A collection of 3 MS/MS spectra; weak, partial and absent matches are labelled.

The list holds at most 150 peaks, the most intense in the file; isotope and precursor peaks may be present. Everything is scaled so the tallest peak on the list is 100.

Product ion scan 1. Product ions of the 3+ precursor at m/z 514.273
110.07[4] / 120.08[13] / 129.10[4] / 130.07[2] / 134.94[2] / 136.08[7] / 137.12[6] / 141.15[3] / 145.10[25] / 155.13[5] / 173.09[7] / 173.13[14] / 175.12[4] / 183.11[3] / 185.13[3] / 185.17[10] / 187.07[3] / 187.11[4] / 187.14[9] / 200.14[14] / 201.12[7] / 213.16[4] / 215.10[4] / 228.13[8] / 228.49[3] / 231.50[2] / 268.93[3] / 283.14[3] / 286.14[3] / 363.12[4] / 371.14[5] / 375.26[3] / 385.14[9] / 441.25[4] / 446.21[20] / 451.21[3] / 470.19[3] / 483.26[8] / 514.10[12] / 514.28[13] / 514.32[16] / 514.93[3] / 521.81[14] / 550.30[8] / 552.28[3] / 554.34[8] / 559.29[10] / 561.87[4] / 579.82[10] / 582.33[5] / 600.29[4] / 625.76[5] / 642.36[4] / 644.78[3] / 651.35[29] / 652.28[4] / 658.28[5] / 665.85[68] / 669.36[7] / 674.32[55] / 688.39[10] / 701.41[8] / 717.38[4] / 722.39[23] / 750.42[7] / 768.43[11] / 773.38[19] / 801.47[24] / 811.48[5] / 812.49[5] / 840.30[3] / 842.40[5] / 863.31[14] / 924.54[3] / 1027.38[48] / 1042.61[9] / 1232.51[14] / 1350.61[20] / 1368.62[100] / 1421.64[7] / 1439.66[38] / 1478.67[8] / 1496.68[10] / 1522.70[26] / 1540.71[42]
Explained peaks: 185.13 = y1+ | 446.21 = y3+ | 559.29 = y4+ | 674.32 = y5+ | 773.38 = y6+ | 483.26 = b5+ | 582.33 = b6+ | 669.36 = b7+ | 768.43 = b8+ | 651.35 = b7-H2O+ | 750.42 = b8-H2O+
Putative peptide: VPTANVSVVDLTC(cam)R(+10) (prob. 95%)

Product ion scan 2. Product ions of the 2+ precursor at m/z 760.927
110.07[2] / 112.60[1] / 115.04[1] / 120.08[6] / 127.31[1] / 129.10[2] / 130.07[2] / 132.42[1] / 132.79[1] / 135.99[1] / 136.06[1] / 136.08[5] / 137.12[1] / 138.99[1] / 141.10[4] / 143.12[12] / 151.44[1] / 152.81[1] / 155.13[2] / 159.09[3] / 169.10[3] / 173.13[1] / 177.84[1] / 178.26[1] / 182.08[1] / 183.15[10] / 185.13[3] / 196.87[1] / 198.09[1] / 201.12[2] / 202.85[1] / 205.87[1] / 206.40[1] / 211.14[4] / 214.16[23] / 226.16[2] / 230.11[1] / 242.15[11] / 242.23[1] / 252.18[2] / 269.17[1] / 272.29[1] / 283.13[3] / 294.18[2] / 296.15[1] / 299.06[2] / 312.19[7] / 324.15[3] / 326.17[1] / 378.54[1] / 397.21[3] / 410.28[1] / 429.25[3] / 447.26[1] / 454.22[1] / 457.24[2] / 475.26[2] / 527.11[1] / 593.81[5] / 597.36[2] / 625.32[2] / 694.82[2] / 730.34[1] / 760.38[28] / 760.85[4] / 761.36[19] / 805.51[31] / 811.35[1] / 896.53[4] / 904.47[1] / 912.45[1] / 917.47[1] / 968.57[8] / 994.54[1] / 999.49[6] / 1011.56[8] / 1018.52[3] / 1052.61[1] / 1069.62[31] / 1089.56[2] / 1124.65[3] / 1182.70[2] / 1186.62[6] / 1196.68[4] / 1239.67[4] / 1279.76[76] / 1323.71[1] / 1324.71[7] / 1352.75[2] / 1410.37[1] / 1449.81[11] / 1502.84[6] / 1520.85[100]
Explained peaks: 185.13 = y1+ | 597.36 = y5+ | 896.53 = y7+ | 1011.56 = y8+ | 1124.65 = y9+ | 1239.67 = y10+ | 1352.75 = y11+ | 1449.81 = y12+ | 169.10 = b2+ | 397.21 = b4+ | 625.32 = b6+ | 994.54 = y8-NH3+ | 141.10 = a2+ | 1520.85 = precursor+ | 136.08 = imm. Y
Putative peptide: APLDLDK(+8)YVEIAR(+10) (prob. 80%)

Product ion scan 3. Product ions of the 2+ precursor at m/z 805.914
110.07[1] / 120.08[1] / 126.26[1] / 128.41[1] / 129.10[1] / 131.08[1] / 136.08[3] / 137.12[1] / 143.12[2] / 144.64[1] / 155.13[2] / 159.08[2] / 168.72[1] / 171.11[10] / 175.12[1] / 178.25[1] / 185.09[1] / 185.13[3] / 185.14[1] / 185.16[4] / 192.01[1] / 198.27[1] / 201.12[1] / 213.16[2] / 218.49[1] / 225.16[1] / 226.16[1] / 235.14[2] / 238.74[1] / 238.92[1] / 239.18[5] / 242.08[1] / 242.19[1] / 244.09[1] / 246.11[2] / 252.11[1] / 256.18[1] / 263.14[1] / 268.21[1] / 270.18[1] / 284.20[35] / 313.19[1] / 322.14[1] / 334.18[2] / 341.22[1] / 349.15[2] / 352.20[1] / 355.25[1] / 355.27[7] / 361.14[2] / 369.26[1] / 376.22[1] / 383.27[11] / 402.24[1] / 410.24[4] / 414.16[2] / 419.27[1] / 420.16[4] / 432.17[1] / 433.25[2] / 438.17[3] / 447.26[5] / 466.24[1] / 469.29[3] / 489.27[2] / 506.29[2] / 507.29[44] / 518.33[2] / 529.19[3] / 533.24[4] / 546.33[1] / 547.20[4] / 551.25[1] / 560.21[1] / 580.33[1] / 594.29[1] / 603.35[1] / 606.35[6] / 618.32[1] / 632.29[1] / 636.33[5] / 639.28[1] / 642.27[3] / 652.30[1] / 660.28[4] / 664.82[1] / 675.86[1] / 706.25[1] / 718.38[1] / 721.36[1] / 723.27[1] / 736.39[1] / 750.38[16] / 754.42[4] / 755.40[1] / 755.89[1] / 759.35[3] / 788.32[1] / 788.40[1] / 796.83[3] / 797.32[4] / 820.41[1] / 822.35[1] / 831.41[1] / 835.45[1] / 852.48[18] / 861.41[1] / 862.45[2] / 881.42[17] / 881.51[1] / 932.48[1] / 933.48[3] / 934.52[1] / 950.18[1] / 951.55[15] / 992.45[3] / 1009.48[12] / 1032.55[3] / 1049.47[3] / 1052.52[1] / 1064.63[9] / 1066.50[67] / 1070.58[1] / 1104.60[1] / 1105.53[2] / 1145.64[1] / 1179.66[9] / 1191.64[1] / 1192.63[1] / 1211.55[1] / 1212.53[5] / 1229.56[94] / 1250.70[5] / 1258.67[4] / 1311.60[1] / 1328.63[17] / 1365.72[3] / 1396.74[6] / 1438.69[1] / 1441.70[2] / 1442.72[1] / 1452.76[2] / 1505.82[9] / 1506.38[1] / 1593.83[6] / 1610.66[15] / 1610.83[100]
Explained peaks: 155.13 = y1+ | 268.21 = y2+ | 355.25 = y3+ | 469.29 = y4+ | 606.35 = y5+ | 852.48 = y7+ | 951.55 = y8+ | 1064.63 = y9+ | 1179.66 = y10+ | 1250.70 = y11+ | 1365.72 = y12+ | 1452.76 = y13+ | 159.08 = b2+ | 246.11 = b3+ | 361.14 = b4+ | 432.17 = b5+ | 547.20 = b6+ | 660.28 = b7+ | 759.35 = b8+ | 137.12 = y1-H2O+ | 736.39 = y6-NH3+ | 835.45 = y7-NH3+ | 934.52 = y8-NH3+ | 414.16 = b5-H2O+ | 529.19 = b6-H2O+ | 642.27 = b7-H2O+ | 1438.69 = b14-H2O+ | 131.08 = a2+ | 632.29 = a7+ | 1610.83 = precursor+ | 110.07 = imm. H | 120.08 = imm. F
Putative peptide: TGSDADLVVFHNSLK(+8) (prob. 90%)

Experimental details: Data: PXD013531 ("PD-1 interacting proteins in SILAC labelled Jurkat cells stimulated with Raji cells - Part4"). Species sampled: Homo sapiens. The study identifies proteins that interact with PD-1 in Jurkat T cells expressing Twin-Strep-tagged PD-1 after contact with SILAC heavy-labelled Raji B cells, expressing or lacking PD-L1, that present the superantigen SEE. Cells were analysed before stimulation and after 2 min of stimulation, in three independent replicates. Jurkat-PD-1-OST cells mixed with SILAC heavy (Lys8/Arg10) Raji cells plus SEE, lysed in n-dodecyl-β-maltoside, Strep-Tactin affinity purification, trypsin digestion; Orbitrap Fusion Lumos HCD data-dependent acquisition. The proteins underwent trypsin digestion. Mass spectrometer: Orbitrap Fusion Lumos. Multiply charged fragments may be listed at their singly charged m/z, since the data were charge-deconvoluted.